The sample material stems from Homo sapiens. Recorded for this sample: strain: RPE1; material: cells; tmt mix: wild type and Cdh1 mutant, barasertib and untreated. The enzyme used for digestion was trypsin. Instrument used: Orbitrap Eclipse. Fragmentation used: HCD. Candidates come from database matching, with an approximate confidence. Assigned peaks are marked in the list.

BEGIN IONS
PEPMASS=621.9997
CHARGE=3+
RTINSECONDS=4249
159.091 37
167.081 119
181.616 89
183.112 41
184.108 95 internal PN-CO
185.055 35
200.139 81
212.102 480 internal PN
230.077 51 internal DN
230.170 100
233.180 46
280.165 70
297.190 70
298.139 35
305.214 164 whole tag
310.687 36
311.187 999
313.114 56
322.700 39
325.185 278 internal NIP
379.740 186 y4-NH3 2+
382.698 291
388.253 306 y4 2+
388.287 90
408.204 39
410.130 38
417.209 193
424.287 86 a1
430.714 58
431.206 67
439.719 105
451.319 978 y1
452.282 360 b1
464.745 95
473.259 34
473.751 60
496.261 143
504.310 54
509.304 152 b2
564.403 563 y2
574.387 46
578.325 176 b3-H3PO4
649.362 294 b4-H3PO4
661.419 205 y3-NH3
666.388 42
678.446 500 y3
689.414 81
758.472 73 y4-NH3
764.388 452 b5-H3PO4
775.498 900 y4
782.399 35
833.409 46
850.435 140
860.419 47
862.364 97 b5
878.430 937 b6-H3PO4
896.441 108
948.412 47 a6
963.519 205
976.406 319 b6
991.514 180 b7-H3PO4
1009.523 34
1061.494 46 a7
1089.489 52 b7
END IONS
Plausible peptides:
1. (tmtpro)-FGS(ph)ADNIPNLK(tmtpro) - 0.99
PTMs: a TMTpro tag on the N-terminus, phosphorylation on S3 and a TMTpro tag on K11
Elemental formula: C68[13C]14H133N16[15N]4O26P
Calculated monoisotopic mass: 1862.9789 Da
Backbone bonds with an ion: 8 of 10
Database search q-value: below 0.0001
Protein's organism: Homo sapiens
Order not fixed by the main ion series: S3-D5